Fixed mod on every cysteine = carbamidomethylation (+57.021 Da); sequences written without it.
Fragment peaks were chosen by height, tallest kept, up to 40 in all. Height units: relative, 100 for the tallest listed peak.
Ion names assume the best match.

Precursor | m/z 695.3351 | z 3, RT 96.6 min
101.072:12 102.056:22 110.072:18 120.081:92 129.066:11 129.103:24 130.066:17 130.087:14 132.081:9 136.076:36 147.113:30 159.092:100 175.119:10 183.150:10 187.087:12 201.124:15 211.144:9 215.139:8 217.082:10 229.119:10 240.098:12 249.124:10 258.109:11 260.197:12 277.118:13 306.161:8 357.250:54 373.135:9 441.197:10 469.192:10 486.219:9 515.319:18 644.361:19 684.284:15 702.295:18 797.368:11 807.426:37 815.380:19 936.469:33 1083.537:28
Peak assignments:
mz,ion
147.11,y1
260.20,y2
357.25,y3
515.32,y5
644.36,y6
807.43,y7
936.47,y8
1083.54,y9
258.11,b2
373.14,b3
486.22,b4
702.30,b6
815.38,b7
129.10,y1-18
130.09,y1-17
240.10,b2-18
469.19,b4-17
684.28,b6-18
797.37,b7-18
101.07,a1
183.15,internal-PL-28
201.12,internal-IS
211.14,internal-PL
217.08,internal-SE
229.12,internal-DI
249.12,internal-FE-28
277.12,internal-FE
102.06,immonium E
120.08,immonium F
136.08,immonium Y
159.09,immonium W
Likeliest peptide: QEDISEIWFEYEGTPLK
Est. probability: 0.99
Elemental formula: C96H138N20O32 | Calculated mass: 2082.9786 Da | Mass error: +2.3 ppm | Share of listed intensity explained: 87% | Bond coverage: 13 of 16 | Order not shown by the fragments: Q1-E2, S5-E6, G13-T14

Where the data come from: The sample originates from Homo sapiens. Recorded for this sample: material: bladder tissue; method: LC-MS/MS, Q Exactive HF. The sample was digested using trypsin. The fragments were produced by HCD.